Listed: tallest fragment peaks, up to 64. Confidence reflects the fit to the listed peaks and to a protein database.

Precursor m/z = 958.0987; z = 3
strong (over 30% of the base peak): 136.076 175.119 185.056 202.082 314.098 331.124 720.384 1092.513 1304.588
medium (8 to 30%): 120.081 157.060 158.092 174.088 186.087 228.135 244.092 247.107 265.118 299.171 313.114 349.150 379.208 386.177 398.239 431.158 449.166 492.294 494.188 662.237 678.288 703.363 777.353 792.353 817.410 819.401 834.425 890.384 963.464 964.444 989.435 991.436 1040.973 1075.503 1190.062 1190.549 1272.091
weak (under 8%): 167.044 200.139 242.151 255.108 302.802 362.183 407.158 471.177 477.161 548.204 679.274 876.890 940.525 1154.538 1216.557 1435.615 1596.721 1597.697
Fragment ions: y1 +R = 175.12, y3 +GF = 379.21, y4 +L = 492.29, y6 +PM = 720.38, y7 +N = 834.43, y8 +E = 963.46, y9 +E = 1092.51, y11 +PD = 1304.59, y13 +YE = 1596.72, y14(2+) +R = 876.89, y17(2+) +GGD = 991.44, y18(2+) +V = 1040.97, y20(2+) +NL = 1154.54, y21(2+) +A = 1190.06, b2 +SN = 202.08, b3 +E = 331.12, b4 +Y = 494.19, b6 +AN = 679.27, b7 +L = 792.35, y1-NH3 = 158.09, y3-NH3 = 362.18, y6-NH3 = 703.36, y7-NH3 = 817.41, y9-NH3 = 1075.50, b2-NH3 = 185.06, b3-H2O = 313.11, b3-NH3 = 314.10, b4-NH3 = 477.16, b5-NH3 = 548.20, b6-NH3 = 662.24, a2 = 174.09, int(AN) = 186.09, int(NL-CO) = 200.14, int(NL) = 228.14, int(NE) = 244.09, int(ANL) = 299.17, int(YAN) = 349.15, int(GGDR) = 386.18, int(ANLV) = 398.24, int(NEY) = 407.16, imm(F) = 120.08, imm(Y) = 136.08
Hits:
* SNEYANLVGGDRYEPDEENPMLGFR 0.99
Modifications: none; Error: -0.9 ppm; Intensity explained: 77%; Protein: Phosphoenolpyruvate synthase (ppsA, B4EX56); Position in protein: 585-609

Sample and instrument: Species listed for the study: Candida albicans and Proteus mirabilis HI4320. Conditions of this sample: strain: HI4320; medium: KBM cell culture medium; treatment: none (unconditioned medium); time: 5 h. Peptides were produced with trypsin as the protease. The peptides were measured on Q Exactive HF.